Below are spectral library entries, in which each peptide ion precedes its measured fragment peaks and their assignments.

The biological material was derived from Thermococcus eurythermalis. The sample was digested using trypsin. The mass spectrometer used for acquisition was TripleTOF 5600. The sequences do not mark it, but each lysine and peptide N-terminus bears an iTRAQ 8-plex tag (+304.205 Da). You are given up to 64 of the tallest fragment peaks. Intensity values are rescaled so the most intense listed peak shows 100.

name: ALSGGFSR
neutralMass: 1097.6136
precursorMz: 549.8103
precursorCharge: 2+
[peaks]
ion at 136.073, 4; ion at 141.096, 7; ion at 143.100, 5; ion at 145.100, 9; ion at 147.108, 6; ion at 150.077, 4; ion at 158.091, 8 = y1-NH3; ion at 159.101, 3; ion at 160.089, 17; ion at 163.097, 29;
ion at 163.111, 14; ion at 165.114, 4; ion at 166.102, 4; ion at 175.118, 16 = y1; ion at 189.089, 19; ion at 201.180, 15; ion at 203.183, 10; ion at 219.188, 11; ion at 221.194, 5; ion at 245.122, 7 = y2-NH3;
ion at 247.148, 5; ion at 249.130, 6; ion at 267.143, 8; ion at 305.206, 5; ion at 323.178, 6; ion at 376.245, 21 = b1; ion at 392.197, 5 = y3-NH3; ion at 420.239, 5; ion at 434.243, 5; ion at 451.313, 10;
ion at 467.317, 4; ion at 489.329, 7 = b2; ion at 506.234, 5 = y5-NH3; ion at 522.362, 5; ion at 523.264, 6 = y5; ion at 543.392, 4; ion at 593.266, 4 = y6-NH3; ion at 610.273, 6; ion at 610.288, 10 = y6; ion at 610.307, 9;
ion at 690.411, 7 = b5; ion at 723.378, 22 = y7; ion at 724.398, 4; ion at 731.469, 6; ion at 777.405, 6; ion at 794.385, 13; ion at 794.419, 84; ion at 795.450, 4; ion at 837.455, 4 = b6; ion at 876.416, 4;
ion at 878.437, 6; ion at 880.431, 12; ion at 934.522, 5; ion at 937.545, 5; ion at 938.496, 4; ion at 940.517, 4; ion at 952.513, 10; ion at 952.534, 5; ion at 954.520, 17; ion at 956.529, 8;
ion at 958.496, 5; ion at 958.522, 5; ion at 1013.484, 4; ion at 1098.615, 100 = parent
END
How sure: 99%

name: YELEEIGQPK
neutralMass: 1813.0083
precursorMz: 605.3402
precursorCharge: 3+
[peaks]
ion at 102.055, 10 = immonium E; ion at 129.064, 4; ion at 136.075, 5 = immonium Y; ion at 139.085, 5; ion at 141.092, 11; ion at 143.099, 13; ion at 145.107, 10; ion at 147.109, 14; ion at 149.116, 4; ion at 159.102, 5;
ion at 169.060, 4; ion at 186.087, 7 = int GQ; ion at 197.127, 4; ion at 201.182, 31; ion at 203.183, 20; ion at 205.189, 7; ion at 215.138, 9 = int EL-CO; ion at 219.192, 22; ion at 221.194, 17; ion at 223.201, 7;
ion at 241.080, 9 = int EE-H2O; ion at 243.133, 10 = int EL; ion at 259.092, 11 = int EE; ion at 282.173, 4; ion at 305.210, 16 = intact tag; ion at 418.297, 4; ion at 434.255, 6; ion at 440.280, 5 = a1; ion at 447.294, 8; ion at 451.313, 49 = y1;
ion at 468.273, 34 = b1; ion at 508.336, 5; ion at 547.338, 4; ion at 548.365, 23; ion at 548.368, 100 = y2; ion at 549.356, 5; ion at 569.315, 8 = a2; ion at 569.334, 6; ion at 590.307, 5; ion at 591.306, 5;
ion at 597.316, 77 = b2; ion at 608.312, 5; ion at 609.320, 6; ion at 682.399, 5 = a3; ion at 682.417, 4; ion at 710.378, 13; ion at 710.406, 45 = b3; ion at 733.430, 6; ion at 733.451, 7 = y4; ion at 733.472, 5;
ion at 734.406, 6; ion at 790.469, 4; ion at 811.432, 4; ion at 811.460, 6; ion at 818.470, 8; ion at 819.453, 17; ion at 820.429, 4; ion at 820.502, 4; ion at 839.442, 63 = b4; ion at 840.418, 4;
ion at 932.539, 6; ion at 940.493, 12 = a5; ion at 968.485, 70 = b5; ion at 968.525, 17
END
How sure: 99%